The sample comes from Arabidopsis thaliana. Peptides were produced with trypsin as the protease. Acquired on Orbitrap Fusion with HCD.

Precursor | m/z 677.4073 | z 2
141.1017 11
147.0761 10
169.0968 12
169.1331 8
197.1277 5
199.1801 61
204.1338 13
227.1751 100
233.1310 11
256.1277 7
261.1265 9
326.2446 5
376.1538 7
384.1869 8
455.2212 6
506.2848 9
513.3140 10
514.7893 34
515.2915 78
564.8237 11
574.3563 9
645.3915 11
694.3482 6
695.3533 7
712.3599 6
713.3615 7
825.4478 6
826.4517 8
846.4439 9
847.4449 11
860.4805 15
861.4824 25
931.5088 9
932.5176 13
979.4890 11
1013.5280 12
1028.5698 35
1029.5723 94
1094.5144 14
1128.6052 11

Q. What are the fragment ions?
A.
- y2 +GK, 204.1338
- y6, 574.3563
- y7 +A, 645.3915
- y9 +SQ, 860.4805
- y11 +PA, 1028.5698
- y11(2+), 514.7893
- b2 +LL, 227.1751
- b3 +V, 326.2446
- a2, 199.1801
- int PA-28, 141.1017
- int PA, 169.0968
- int VP-28, 169.1331
- int VP, 197.1277
- int PAS, 256.1277
- int PASQ, 384.1869
- int PASQA, 455.2212

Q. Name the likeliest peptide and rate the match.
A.
* LLVPASQAGSLIGK	0.99